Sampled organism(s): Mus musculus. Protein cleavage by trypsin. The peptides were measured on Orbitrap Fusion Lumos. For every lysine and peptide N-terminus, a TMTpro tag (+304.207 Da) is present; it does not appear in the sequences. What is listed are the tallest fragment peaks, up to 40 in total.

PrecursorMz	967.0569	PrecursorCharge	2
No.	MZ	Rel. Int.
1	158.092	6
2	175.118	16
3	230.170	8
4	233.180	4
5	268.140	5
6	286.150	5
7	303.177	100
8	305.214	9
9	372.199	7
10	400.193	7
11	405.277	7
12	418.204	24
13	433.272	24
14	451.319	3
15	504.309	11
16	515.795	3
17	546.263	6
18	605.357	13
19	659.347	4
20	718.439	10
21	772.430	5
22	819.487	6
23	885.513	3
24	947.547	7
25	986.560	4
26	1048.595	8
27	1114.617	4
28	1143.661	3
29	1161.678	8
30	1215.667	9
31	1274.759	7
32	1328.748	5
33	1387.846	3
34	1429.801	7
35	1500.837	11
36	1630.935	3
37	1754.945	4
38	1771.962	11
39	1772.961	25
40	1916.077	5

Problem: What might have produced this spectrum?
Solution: QATLTQTLLIQN(deam)GAR 0.99

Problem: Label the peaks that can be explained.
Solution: y1+ at 175.118; y3+ at 303.177; y4+ at 418.204; y5+ at 546.263; y6+ at 659.347; y7+ at 772.430; y8+ at 885.513; y9+ at 986.560; y10+ at 1114.617; y11+ at 1215.667; y12+ at 1328.748; y13+ at 1429.801; y14+ at 1500.837; b1+ at 433.272; b2+ at 504.309; b3+ at 605.357; b4+ at 718.439; b5+ at 819.487; b6+ at 947.547; b7+ at 1048.595; b8+ at 1161.678; b9+ at 1274.759; b10+ at 1387.846; b12+ at 1630.935; y1-NH3+ at 158.092; y3-NH3+ at 286.150; y4-H2O+ at 400.193; b8-H2O+ at 1143.661; a1+ at 405.277; tag ion at 305.214

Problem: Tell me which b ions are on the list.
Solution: b1, b2, b3, b4, b5, b6, b7, b8, b9, b10 and b12.

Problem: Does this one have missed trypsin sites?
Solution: Zero missed sites.

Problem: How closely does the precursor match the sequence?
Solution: Theory gives m/z 967.0555; the error is then +1.4 ppm.